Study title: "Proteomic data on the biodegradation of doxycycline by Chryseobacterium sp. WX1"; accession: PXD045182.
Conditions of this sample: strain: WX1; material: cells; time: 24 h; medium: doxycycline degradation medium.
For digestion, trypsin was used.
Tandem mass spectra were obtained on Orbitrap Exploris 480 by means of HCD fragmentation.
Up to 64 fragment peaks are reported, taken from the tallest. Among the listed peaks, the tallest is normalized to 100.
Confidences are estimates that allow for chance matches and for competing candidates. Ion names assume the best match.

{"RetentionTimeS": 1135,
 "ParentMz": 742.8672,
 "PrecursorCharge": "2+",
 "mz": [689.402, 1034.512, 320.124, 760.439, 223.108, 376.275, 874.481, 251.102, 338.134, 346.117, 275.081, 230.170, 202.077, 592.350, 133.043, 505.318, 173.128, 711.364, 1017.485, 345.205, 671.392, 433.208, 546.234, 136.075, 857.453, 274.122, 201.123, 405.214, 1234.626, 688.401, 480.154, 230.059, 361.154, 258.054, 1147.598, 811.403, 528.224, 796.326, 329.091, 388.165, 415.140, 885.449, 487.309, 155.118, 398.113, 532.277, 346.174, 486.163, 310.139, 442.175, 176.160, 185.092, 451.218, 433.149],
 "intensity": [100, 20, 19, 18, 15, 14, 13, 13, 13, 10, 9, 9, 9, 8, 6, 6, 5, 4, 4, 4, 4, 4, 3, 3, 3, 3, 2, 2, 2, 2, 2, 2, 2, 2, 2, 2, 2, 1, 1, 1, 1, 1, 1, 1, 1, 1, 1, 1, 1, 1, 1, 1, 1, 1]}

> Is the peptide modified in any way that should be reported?
Yes. On the peptide: carbamidomethylation on C5 and a TMT 6/10/11-plex tag on K11.

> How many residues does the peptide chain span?
It contains 11 residues.

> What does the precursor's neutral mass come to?
The m/z less the proton mass (1.00728), all multiplied by 2, is 1483.720 Da.

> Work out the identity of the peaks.
376.275 (y1 +K[TMT6plex]), 505.318 (y2 +E), 592.350 (y3 +S), 689.402 (y4 +P), 760.439 (y5 +A), 874.481 (y6 +N), 1034.512 (y7 +C[Carbamidomethyl]), 1147.598 (y8 +I), 1234.626 (y9 +S), 251.102 (b2 +SY), 338.134 (b3 +S), 451.218 (b4 +I), 796.326 (b7 +C[Carbamidomethyl]NA), 487.309 (y2-H2O), 671.392 (y4-H2O), 857.453 (y6-NH3), 1017.485 (y7-NH3), 320.124 (b3-H2O), 433.208 (b4-H2O), 223.108 (a2), 310.139 (a3), 173.128 (internal SI-CO), 185.092 (internal PS), 201.123 (internal SI), 274.122 (internal IC[Carbamidomethyl]), 275.081 (internal C[Carbamidomethyl]N), 346.117 (internal C[Carbamidomethyl]NA), 361.154 (internal SIC[Carbamidomethyl]), 388.165 (internal IC[Carbamidomethyl]N), 133.043 (immonium C(cam)), 136.075 (immonium Y), 230.170 (intact tag)

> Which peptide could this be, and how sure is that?
SYSIC[Carbamidomethyl]NAPSEK[TMT6plex]
How sure: very strong

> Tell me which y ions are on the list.
y1, y2, y3, y4, y5, y6, y7, y8 and y9.

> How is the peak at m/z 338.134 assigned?
Ion: b3. m/z: 338.134. Corresponds to the first 3 residues (SYS), charge 1+.